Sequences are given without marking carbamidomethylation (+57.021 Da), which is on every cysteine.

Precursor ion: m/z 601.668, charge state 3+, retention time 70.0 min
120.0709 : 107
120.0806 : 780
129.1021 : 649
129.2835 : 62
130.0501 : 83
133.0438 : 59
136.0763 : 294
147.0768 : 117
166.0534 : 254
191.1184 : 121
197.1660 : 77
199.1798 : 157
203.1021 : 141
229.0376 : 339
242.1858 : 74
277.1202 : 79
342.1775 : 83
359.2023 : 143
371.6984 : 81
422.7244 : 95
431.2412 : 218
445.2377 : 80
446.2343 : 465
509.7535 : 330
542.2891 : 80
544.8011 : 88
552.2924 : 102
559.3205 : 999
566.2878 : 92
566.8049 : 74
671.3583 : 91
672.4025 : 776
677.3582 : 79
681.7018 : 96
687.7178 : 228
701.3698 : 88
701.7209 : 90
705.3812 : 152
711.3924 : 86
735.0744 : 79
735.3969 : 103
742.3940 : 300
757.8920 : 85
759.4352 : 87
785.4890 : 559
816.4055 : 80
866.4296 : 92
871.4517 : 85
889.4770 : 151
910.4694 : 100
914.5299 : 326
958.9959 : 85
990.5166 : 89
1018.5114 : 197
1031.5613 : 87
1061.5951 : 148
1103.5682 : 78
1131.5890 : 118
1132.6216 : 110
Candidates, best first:
  (carb)-KRASGQAFELILSPRS | 0.20
  K(carb)RASGQAFELILSPRS | 0.10
Localization is not certain.
Measured neutral mass: 1801.982 Da
Fragment annotation, assuming the first: 359.2023 = y_3; 446.2343 = y_4; 559.3205 = y_5; 672.4025 = y_6; 785.4890 = y_7; 914.5299 = y_8; 1061.5951 = y_9; 1132.6216 = y_10; 671.3583 = b_6; 742.3940 = b_7; 371.6984 = b_7++; 889.4770 = b_8; 445.2377 = b_8++; 1018.5114 = b_9; 509.7535 = b_9++; 1131.5890 = b_10; 566.2878 = b_10++; 342.1775 = y_3-NH3; 542.2891 = y_5-NH3; 191.1184 = b_3-H2O++; 871.4517 = b_8-H2O; 277.1202 = FE internal; 120.0806 = imm(F)

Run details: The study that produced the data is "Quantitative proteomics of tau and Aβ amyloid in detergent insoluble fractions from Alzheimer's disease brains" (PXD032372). Taxonomy: Homo sapiens. Sample conditions: material: frontal cortex; clinical group: Alzheimer's disease. Proteolysis: Lys-N. The fragmentation method was HCD, and the measurements were made on Orbitrap Eclipse.